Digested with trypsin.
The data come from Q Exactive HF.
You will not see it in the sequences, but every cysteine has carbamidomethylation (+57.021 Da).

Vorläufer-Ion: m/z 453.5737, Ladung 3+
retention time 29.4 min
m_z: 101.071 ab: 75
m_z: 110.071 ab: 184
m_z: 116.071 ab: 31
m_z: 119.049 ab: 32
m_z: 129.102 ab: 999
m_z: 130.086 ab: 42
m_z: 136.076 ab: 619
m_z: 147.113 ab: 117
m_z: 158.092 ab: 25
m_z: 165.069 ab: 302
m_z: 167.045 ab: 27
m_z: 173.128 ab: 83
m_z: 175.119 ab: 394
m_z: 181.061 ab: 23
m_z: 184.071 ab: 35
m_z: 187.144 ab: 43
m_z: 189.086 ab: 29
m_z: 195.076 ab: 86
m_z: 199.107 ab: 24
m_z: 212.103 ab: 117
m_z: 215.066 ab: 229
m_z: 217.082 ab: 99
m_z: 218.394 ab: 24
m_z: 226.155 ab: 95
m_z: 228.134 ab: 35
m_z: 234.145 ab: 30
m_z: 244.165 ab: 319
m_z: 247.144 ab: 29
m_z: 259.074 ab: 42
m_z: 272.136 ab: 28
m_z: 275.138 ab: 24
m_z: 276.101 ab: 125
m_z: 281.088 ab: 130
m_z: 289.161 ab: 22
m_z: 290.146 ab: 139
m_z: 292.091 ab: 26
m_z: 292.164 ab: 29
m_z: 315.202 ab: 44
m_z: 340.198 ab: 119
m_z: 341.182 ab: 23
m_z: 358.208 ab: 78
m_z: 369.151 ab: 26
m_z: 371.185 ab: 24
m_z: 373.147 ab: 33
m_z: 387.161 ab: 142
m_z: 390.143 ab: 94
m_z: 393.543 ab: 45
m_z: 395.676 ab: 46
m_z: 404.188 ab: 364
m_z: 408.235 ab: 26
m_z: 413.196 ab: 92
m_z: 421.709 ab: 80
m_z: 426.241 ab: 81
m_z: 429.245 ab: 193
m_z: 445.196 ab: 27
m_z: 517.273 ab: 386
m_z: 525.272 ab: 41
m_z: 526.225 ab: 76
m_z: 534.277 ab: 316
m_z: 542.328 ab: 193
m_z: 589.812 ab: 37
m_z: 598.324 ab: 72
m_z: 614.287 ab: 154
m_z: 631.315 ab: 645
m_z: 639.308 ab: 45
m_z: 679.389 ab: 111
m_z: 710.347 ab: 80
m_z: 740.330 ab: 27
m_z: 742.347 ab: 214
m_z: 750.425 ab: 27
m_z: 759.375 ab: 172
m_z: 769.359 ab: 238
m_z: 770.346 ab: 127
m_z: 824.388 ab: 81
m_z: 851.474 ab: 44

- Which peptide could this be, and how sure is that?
  YKSETAHIANPK (firm)

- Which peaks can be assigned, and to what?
  * 110.07 = imm. H
* 129.10 = y1-H2O
* 130.09 = y1-NH3
* 136.08 = imm. Y
* 147.11 = y1
* 226.16 = y2-H2O
* 244.17 = y2
* 275.14 = b2-NH3
* 292.16 = b2
* 340.20 = y6^2
* 341.18 = y3-NH3
* 358.21 = y3
* 426.24 = y8^2
* 429.25 = y4
* 525.27 = y10-H2O^2
* 534.28 = y10^2
* 542.33 = y5
* 589.81 = y11-NH3^2
* 598.32 = y11^2
* 679.39 = y6
* 750.43 = y7
* 851.47 = y8

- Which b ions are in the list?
  b2.

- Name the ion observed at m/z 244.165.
  The annotation at m/z 244.165 is y2, which stands for the last 2 residues (PK), charge 1+.

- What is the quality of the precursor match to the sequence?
  The calculated value is m/z 453.5736, and the resulting error is +0.2 ppm.

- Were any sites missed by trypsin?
  n = 1; after K2.